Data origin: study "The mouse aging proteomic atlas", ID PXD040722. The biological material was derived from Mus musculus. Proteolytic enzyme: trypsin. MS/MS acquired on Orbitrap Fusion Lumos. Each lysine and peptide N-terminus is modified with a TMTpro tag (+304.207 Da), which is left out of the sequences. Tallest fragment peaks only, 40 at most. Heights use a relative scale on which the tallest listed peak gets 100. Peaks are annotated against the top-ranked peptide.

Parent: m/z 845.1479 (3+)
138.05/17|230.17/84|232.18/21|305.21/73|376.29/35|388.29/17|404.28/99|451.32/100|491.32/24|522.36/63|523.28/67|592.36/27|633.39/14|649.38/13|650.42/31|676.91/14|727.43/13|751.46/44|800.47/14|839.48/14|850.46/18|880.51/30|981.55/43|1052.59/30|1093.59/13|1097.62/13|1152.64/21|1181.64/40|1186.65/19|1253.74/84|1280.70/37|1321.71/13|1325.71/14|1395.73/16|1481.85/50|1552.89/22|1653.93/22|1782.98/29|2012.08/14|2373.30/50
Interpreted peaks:
ion	m/z
y_1	451.32
y_2	522.36
y_3	650.42
y_4	751.46
y_5	880.51
y_6	981.55
y_7	1052.59
y_8	1181.64
y_9	1280.70
y_10	1395.73
b_1	404.28
b_2	491.32
b_3	592.36
b_4	649.38
b_7	1253.74
b_8^2	676.91
b_9	1481.85
b_10	1552.89
b_11	1653.93
b_12	1782.98
b_14	2012.08
y_3-17	633.39
a_1	376.29
precursor-17^3	839.48
whole tag	305.21
Possible sequences:
#1 VSTGGKDVEATETQAK [0.99]
Share of listed intensity explained: 71% | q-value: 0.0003 | Source protein: Transforming growth factor-beta receptor-associated protein 1 (Tgfbrap1, Q3UR70) | Position in protein: 625-640 | Species: Mus musculus